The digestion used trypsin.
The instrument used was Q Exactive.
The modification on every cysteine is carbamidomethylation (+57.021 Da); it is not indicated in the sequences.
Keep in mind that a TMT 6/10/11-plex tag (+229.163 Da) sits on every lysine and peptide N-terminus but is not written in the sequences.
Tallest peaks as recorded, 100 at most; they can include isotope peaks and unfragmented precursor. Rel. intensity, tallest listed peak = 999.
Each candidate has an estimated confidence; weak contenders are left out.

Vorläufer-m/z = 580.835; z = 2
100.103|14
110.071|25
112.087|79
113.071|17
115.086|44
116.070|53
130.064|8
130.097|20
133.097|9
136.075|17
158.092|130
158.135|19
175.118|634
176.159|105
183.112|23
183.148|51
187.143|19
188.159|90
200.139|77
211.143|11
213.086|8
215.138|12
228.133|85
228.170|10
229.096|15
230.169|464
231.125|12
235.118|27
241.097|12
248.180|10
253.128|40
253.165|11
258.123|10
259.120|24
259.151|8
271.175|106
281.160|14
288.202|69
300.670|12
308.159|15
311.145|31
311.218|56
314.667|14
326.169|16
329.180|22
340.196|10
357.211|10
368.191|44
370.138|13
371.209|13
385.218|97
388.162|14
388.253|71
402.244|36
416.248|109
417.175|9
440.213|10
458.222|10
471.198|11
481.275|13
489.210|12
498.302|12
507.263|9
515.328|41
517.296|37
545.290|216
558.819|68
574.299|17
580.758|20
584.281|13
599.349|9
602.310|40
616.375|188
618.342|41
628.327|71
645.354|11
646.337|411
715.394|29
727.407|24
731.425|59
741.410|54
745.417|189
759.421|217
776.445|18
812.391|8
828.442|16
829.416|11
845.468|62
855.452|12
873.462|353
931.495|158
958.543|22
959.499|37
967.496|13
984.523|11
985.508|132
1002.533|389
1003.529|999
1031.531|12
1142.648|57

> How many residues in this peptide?
Length: 7 residues.

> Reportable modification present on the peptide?
Nope.

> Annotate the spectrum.
imm. R-NH3 112.09
y1-NH3 158.09
y1 175.12
internal-TI-CO 187.14
internal-IN-CO 200.14
internal-TI 215.14
internal-IN 228.13
intact tag 230.17
y2-NH3 271.18
y2 288.20
internal-TIN 329.18
y3-NH3 385.22
a1 388.25
y3 402.24
b1 416.25
internal-ETIN 458.22
y4-NH3 498.30
y4 515.33
a2 517.30
b2 545.29
y5-NH3 599.35
y5 616.38
a3 618.34
b3-H2O 628.33
b3 646.34
y6-H2O 727.41
a4 731.43
b4-H2O 741.41
y6 745.42
b4 759.42
a5 845.47
b5-H2O 855.45
b5 873.46

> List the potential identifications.
  WETINLR, almost certain

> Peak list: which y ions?
y1, y2, y3, y4, y5 and y6.